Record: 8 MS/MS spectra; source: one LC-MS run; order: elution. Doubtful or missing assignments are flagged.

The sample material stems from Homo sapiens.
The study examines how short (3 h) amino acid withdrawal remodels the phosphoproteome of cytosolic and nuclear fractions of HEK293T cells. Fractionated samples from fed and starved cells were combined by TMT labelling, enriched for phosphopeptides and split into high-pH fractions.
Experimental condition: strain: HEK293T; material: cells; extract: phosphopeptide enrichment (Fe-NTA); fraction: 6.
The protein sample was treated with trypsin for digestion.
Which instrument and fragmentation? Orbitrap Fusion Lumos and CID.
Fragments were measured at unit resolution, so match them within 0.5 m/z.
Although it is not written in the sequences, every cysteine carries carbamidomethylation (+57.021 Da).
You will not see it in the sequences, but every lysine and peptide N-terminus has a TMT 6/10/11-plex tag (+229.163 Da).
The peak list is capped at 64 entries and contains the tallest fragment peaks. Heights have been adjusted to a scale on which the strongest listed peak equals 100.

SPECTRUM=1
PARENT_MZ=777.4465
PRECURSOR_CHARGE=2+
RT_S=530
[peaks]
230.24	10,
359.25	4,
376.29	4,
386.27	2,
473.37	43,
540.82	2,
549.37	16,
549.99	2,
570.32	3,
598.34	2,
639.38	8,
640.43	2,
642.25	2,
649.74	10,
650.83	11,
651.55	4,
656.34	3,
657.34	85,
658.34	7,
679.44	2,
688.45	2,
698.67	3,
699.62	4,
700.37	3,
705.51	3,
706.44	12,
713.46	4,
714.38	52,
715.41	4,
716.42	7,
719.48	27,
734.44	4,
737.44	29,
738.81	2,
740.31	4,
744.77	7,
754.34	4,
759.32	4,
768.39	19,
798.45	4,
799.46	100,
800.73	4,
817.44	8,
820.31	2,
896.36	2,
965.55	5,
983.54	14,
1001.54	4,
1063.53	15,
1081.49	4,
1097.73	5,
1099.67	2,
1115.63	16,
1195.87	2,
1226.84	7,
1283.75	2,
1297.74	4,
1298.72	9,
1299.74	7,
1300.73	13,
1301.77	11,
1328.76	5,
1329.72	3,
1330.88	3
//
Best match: EKTPS(ph)PK [confident, 98%]
What each peak is: 376.29 -> y(1); 473.37 -> y(2); 737.44 -> y(4); 598.34 -> y(6)++; 716.42 -> b(2); 817.44 -> b(3); 1081.49 -> b(5); 639.38 -> y(4)-H3PO4; 719.48 -> y(4)-H2O; 740.31 -> y(5)-H3PO4; 820.31 -> y(5)-H2O; 1097.73 -> y(6)-H3PO4; 549.37 -> y(6)-H3PO4++; 699.62 -> b(2)-NH3; 799.46 -> b(3)-H2O; 983.54 -> b(5)-H3PO4; 1063.53 -> b(5)-H2O; 540.82 -> b(6)-H3PO4++; 688.45 -> a(2); 768.39 -> precursor-H2O++

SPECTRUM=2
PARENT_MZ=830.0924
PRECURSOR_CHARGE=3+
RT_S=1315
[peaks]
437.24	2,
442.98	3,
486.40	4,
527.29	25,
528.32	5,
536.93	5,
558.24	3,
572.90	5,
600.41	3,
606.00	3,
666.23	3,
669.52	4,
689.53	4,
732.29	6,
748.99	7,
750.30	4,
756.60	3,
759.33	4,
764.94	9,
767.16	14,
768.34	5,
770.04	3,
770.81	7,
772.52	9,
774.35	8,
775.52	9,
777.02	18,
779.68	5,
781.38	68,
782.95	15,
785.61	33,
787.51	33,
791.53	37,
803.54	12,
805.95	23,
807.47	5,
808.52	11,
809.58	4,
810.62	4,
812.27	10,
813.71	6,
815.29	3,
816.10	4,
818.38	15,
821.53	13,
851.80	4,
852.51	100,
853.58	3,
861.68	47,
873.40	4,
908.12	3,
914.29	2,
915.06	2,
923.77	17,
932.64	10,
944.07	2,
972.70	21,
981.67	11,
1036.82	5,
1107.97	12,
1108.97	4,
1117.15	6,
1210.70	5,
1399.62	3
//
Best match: ASVASEVST(ph)TSSTSKPPTGR [unlikely, 25%]; alternatively ASVASEVSTT(ph)SSTSKPPTGR [unlikely, 20%]; alternatively ASVASEVSTTSS(ph)TSKPPTGR [unlikely, 15%]; alternatively ASVASEVSTTS(ph)STSKPPTGR [unlikely, 15%]; alternatively anything else [unlikely, 25%]
What each peak is for the first candidate: 527.29 -> y(5); 486.40 -> y(7)++; 536.93 -> y(8)++; 764.94 -> y(12)++; 808.52 -> y(13)++; 558.24 -> b(4); 774.35 -> b(6); 981.67 -> b(15)++; 572.90 -> b(10)-H3PO4++; 932.64 -> b(15)-H3PO4++; 972.70 -> b(15)-H2O++; 528.32 -> y(5) isotope

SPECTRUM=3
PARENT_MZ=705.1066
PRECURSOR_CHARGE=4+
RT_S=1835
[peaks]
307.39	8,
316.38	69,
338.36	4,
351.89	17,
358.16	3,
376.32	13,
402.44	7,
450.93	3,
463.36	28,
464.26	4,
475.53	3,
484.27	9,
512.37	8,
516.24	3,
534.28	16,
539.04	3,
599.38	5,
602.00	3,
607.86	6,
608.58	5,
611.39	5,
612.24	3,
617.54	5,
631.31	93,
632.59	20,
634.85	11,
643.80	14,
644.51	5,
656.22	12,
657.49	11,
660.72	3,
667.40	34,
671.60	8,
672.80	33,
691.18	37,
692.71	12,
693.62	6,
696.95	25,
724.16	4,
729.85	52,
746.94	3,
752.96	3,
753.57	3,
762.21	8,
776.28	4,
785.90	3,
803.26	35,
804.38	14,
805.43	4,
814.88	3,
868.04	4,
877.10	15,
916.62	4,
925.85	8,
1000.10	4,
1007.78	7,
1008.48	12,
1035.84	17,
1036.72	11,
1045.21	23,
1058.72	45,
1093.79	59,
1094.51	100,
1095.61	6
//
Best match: QPGYQPPNPHPGPSS(ph)PPAAPASK [likely, 80%]; alternatively QPGYQPPNPHPGPS(ph)SPPAAPASK [unlikely, 20%]
What each peak is for the first candidate: 376.32 -> y(1); 463.36 -> y(2); 534.28 -> y(3); 631.31 -> y(4); 316.38 -> y(4)++; 351.89 -> y(5)++; 1008.48 -> y(18)++; 358.16 -> b(1); 512.37 -> b(3); 803.26 -> b(5); 1058.72 -> b(18)++; 516.24 -> y(3)-H2O; 877.10 -> b(15)-H3PO4++; 1045.21 -> b(19)-H3PO4++; 484.27 -> a(3) or y(8)++; 1093.79 -> b(20)-H3PO4++ or b(19)++; 464.26 -> y(2) isotope; 804.38 -> b(5) isotope

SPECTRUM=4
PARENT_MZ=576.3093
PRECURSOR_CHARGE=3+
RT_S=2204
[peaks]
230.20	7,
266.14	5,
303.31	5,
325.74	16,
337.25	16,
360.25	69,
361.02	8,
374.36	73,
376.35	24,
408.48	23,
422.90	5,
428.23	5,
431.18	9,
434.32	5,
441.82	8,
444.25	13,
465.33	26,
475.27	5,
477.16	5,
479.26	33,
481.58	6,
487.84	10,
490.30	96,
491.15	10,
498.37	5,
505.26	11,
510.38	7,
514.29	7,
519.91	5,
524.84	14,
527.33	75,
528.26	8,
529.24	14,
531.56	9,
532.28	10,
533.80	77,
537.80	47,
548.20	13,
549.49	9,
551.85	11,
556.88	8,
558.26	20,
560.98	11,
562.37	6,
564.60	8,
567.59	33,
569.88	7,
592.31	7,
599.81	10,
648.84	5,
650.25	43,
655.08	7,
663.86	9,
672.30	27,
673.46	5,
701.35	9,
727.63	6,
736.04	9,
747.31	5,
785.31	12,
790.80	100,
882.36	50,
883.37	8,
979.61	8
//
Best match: TLHS(ph)PPLQLQQR [probable, 95%]
What each peak is: 431.18 -> y(3); 672.30 -> y(5); 785.31 -> y(6); 882.36 -> y(7); 441.82 -> y(7)++; 979.61 -> y(8); 490.30 -> y(8)++; 444.25 -> b(2); 592.31 -> b(8)++; 648.84 -> b(9)++; 524.84 -> y(9)-H3PO4++; 650.25 -> b(4)-H3PO4; 325.74 -> b(4)-H3PO4++; 747.31 -> b(5)-H3PO4; 374.36 -> b(5)-H3PO4++; 479.26 -> b(7)-H3PO4++; 599.81 -> b(9)-H3PO4++; 663.86 -> b(10)-H3PO4++; 673.46 -> y(5) isotope; 883.37 -> y(7) isotope

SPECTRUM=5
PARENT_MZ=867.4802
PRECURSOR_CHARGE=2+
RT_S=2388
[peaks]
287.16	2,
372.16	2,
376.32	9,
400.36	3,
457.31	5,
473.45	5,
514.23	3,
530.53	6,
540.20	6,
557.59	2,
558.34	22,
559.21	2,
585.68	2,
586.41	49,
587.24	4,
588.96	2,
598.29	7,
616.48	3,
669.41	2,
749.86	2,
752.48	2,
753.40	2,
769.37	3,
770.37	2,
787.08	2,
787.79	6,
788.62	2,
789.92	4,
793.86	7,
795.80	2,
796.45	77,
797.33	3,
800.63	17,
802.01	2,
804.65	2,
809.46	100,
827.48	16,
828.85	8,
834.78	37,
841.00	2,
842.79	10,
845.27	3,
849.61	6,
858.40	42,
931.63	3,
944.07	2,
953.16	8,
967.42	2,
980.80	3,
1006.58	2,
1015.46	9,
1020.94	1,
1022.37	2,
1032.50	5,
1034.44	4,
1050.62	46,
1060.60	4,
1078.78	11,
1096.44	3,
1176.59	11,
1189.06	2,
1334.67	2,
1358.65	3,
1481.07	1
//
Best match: GIGTPPNTT(ph)PIK [confident, 98%]
What each peak is: 376.32 -> y(1); 586.41 -> y(3); 1176.59 -> y(8); 287.16 -> b(1); 400.36 -> b(2); 457.31 -> b(3); 558.34 -> b(4); 752.48 -> b(6); 967.42 -> b(8); 1358.65 -> b(11); 669.41 -> y(4)-H3PO4; 1078.78 -> y(8)-H3PO4; 849.61 -> b(7)-NH3; 1050.62 -> b(9)-H3PO4; 858.40 -> precursor-H2O++; 559.21 -> b(4) isotope; 587.24 -> y(3) isotope

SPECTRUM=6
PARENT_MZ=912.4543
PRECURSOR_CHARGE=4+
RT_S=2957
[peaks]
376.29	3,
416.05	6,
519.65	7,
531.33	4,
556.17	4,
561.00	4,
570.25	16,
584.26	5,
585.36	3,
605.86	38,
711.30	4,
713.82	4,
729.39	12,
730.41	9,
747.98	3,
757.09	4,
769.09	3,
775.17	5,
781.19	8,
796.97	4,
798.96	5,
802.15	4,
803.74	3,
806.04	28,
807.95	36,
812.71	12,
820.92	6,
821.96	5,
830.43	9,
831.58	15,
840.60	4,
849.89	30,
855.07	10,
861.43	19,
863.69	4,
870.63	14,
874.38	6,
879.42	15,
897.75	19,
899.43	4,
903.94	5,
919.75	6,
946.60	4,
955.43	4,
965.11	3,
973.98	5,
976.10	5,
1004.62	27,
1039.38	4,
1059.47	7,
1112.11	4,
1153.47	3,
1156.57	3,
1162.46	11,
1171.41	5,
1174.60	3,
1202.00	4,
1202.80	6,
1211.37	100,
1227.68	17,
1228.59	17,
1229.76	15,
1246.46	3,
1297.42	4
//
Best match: TLSPTPASATAPTS(ph)QGIPTS(ph)DEESTPKK [unlikely, 15%]; alternatively TLSPTPASATAPTSQGIPTSDEES(ph)T(ph)PKK [unlikely, 10%]; alternatively TLSPTPASATAPTS(ph)QGIPTSDEEST(ph)PKK [unlikely, 10%]; alternatively TLSPTPASATAPT(ph)SQGIPTS(ph)DEESTPKK [unlikely, 10%]; alternatively anything else [possible, 55%]
What each peak is for the first candidate: 376.29 -> y(1); 1162.46 -> y(16)++; 531.33 -> b(3); 729.39 -> b(5); 1156.57 -> b(10); 1227.68 -> b(11); 796.97 -> b(14)++; 747.98 -> b(14)-H3PO4++; 840.60 -> b(16)-H3PO4++; 830.43 -> y(3) or y(10)++; 879.42 -> b(7)-H2O or y(11)++

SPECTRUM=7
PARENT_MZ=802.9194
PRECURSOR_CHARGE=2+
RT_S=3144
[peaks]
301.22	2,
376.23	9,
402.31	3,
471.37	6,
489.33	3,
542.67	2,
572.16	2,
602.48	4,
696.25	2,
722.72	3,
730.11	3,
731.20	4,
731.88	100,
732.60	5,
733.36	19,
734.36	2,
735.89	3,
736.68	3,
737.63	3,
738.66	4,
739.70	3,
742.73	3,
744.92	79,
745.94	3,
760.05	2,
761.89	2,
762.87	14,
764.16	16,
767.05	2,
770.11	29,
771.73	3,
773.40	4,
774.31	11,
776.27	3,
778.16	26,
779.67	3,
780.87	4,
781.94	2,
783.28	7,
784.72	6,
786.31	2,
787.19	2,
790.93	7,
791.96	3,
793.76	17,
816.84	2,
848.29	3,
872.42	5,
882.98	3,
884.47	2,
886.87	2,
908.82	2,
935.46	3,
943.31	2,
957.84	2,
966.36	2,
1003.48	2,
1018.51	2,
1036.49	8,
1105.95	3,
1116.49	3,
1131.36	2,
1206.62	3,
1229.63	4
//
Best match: ATS(ph)TSDMLLK [probable, 95%]
What each peak is: 376.23 -> y(1); 489.33 -> y(2); 602.48 -> y(3); 733.36 -> y(4); 935.46 -> y(6); 1036.49 -> y(7); 301.22 -> b(1); 402.31 -> b(2); 872.42 -> b(6); 1003.48 -> b(7); 1116.49 -> b(8); 1229.63 -> b(9); 1206.62 -> y(9)-H3PO4; 572.16 -> b(4)-H3PO4; 774.31 -> b(6)-H3PO4; 793.76 -> precursor-H2O++; 734.36 -> y(4) isotope

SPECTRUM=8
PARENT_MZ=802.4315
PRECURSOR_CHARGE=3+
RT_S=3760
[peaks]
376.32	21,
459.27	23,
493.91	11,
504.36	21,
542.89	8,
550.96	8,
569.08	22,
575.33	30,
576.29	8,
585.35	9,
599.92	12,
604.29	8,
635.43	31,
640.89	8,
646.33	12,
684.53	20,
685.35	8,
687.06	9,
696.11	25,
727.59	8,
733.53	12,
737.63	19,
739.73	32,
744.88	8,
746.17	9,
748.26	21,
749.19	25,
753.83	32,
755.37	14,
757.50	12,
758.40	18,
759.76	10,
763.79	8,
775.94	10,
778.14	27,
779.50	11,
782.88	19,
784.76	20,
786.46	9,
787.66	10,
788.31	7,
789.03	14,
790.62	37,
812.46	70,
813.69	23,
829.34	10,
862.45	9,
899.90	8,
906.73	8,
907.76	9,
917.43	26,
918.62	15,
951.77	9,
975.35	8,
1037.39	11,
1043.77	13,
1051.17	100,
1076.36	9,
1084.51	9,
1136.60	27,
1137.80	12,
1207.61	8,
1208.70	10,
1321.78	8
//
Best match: LLEVQPQVANS(ph)PSSAAQK [confident, 99%]
What each peak is: 376.32 -> y(1); 504.36 -> y(2); 575.33 -> y(3); 646.33 -> y(4); 733.53 -> y(5); 917.43 -> y(7); 459.27 -> y(7)++; 1084.51 -> y(8); 542.89 -> y(8)++; 599.92 -> y(9)++; 635.43 -> y(10)++; 749.19 -> y(12)++; 975.35 -> y(16)++; 585.35 -> b(3); 684.53 -> b(4); 812.46 -> b(5); 1037.39 -> b(7); 1136.60 -> b(8); 1207.61 -> b(9); 604.29 -> b(9)++; 1321.78 -> b(10); 951.77 -> b(16)++; 550.96 -> y(9)-H3PO4++; 739.73 -> y(12)-H2O++; 696.11 -> b(11)-H3PO4++; 576.29 -> y(3) isotope; 685.35 -> b(4) isotope; 918.62 -> y(7) isotope